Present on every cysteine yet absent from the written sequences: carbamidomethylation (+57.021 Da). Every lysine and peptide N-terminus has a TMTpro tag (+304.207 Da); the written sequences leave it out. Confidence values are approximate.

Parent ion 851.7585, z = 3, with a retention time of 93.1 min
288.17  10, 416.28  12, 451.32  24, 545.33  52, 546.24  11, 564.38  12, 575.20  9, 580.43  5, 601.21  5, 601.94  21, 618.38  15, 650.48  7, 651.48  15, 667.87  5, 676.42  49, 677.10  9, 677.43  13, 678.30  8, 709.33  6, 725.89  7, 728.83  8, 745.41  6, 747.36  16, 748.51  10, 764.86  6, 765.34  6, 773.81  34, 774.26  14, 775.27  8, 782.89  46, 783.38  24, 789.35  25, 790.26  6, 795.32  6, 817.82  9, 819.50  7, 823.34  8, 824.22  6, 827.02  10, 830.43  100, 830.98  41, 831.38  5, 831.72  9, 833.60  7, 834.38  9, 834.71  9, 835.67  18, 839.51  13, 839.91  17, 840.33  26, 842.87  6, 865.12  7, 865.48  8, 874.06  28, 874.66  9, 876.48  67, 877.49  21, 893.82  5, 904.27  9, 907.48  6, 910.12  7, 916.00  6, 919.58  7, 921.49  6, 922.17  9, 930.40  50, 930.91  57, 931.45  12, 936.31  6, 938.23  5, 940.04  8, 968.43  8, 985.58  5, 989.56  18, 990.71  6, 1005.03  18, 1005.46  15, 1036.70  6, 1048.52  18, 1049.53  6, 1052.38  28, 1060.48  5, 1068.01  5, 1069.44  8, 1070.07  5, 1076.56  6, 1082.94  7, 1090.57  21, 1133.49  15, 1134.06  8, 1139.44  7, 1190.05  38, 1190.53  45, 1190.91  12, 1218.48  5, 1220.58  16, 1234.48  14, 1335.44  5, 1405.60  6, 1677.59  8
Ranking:
1. DVVEN(+0.98)GETADQTLSLMEQLR - 95%
Elemental formula: C100[13C]7H178N26[15N]2O41S; Error: -2.5 ppm; From protein: Glutamine--tRNA ligase (QARS1, P47897); Residues: 206-225; Protein's organism: Homo sapiens; Observed mass: 2552.254 Da
Peaks accounted for:
| m/z | ion |
|---|---|
| 288.17 | y2 |
| 416.28 | y3 |
| 545.33 | y4 |
| 546.24 | y4 isotope |
| 618.38 | b3 |
| 676.42 | y5 |
| 747.36 | b4 |
| 773.81 | b12-H2O 2+ |
| 782.89 | b12 2+ |
| 789.35 | y6 |
| 790.26 | y6 isotope |
| 817.82 | y14 2+ |
| 830.43 | b13-H2O 2+ |
| 839.51 | b13 2+ |
| 874.06 | b14-H2O 2+ |
| 876.48 | y7 |
| 877.49 | y7 isotope |
| 904.27 | y16 2+ |
| 919.58 | b6 |
| 930.40 | b15-H2O 2+ |
| 968.43 | y17 2+ |
| 989.56 | y8 |
| 990.71 | y8 isotope |
| 1005.03 | b16 2+ |
| 1048.52 | b7 |
| 1049.53 | b7 isotope |
| 1060.48 | b17-H2O 2+ |
| 1068.01 | y19 2+ |
| 1069.44 | b17 2+ |
| 1090.57 | y9 |
| 1133.49 | b18 2+ |
| 1190.53 | b19 2+ |
| 1220.58 | b9 |

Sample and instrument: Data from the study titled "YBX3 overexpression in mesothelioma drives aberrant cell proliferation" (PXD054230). Species: Homo sapiens. The study examines changes in RNA-binding proteins in malignant pleural mesothelioma using orthogonal organic phase separation (OOPS). Interfaces (RNA-bound proteins) and inputs (total proteome) of three patient-derived mesothelioma cell lines and healthy primary control cells grown under standard conditions were TMT-multiplexed and analysed, with each deposited result covering all cell lines. The sample: material: cultured cells; mixed conditions: mesothelioma patient-derived cell lines 7T, 8T, 13T and healthy primary control cells. The peptides result from digestion with trypsin. Spectra were acquired by CID fragmentation; the instrument was Orbitrap Fusion Lumos. Fragment m/z values are accurate only to about 0.5.